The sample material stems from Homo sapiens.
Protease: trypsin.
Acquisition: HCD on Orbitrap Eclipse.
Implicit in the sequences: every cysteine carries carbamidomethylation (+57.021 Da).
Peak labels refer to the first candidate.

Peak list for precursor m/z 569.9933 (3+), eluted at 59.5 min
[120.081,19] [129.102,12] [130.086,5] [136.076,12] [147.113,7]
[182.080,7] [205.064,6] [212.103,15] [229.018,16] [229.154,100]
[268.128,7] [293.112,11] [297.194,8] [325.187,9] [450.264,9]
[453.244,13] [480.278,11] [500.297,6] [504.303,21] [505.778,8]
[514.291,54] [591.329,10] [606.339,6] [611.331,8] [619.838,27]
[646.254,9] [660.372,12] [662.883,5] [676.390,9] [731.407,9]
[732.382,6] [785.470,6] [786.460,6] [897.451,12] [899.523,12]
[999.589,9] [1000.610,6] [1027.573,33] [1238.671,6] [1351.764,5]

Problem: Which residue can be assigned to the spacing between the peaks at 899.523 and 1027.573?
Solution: The gap amounts to 128.050; the matching residue is glutamine (Q) at residue mass 128.059.

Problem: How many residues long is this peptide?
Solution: The peptide has 16 residues.

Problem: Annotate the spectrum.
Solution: {"212.103": "int. PGG", "229.154": "y2", "325.187": "int. PGGL", "450.264": "b8^2", "453.244": "int. LNQP", "504.303": "b4", "505.778": "b9-NH3^2", "514.291": "b9^2", "591.329": "b11^2", "611.331": "b12-NH3^2", "619.838": "b12^2", "676.390": "b13^2", "731.407": "b14-H2O^2", "785.470": "b7", "899.523": "b8", "999.589": "a9", "1027.573": "b9", "1238.671": "b12", "1351.764": "b13"}

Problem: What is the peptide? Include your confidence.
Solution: RPLHPALNQPGGLQPL, probability 0.99

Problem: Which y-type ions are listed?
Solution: y2.

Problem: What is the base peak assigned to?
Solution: The m/z 229.154 peak is y2, meaning the last 2 residues (PL), charge 1+.